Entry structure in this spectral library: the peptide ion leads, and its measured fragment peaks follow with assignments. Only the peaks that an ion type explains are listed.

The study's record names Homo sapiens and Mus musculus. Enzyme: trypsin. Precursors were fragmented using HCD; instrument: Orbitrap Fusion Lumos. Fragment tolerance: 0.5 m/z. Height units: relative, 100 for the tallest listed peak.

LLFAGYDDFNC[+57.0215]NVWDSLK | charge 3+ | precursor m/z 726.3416
120.1 60 imm(F)
136.2 10 imm(Y)
147.1 15 y1+
227.2 52 b2+
347.3 20 y3+
374.3 33 b3+ or y6++
462.2 39 y4+
502.3 23 b5+
521.9 10 b9++
648.4 100 y5+
649.4 28 y5+ M+1
665.3 19 b6+
747.5 24 y6+
Probability correct: 99%

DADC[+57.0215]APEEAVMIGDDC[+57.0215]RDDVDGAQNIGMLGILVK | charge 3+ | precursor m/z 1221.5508
147.2 9 y1+
159.2 15 a2+
187.2 35 b2+
246.4 17 y2+
302.2 39 b3+
359.3 28 y3+
505.3 13 a5+
529.5 32 y5+
533.3 100 b5+
830.5 13 y8+
1044.6 40 y29+++
1058.4 12 b10+
1095.1 10 y20++
1237.5 34 y23++
1238.8 35 y12-H2O+
1303.2 64 y24++
1313.9 16 y13+
1315.0 12 y13+ M+1
Probability correct: 99%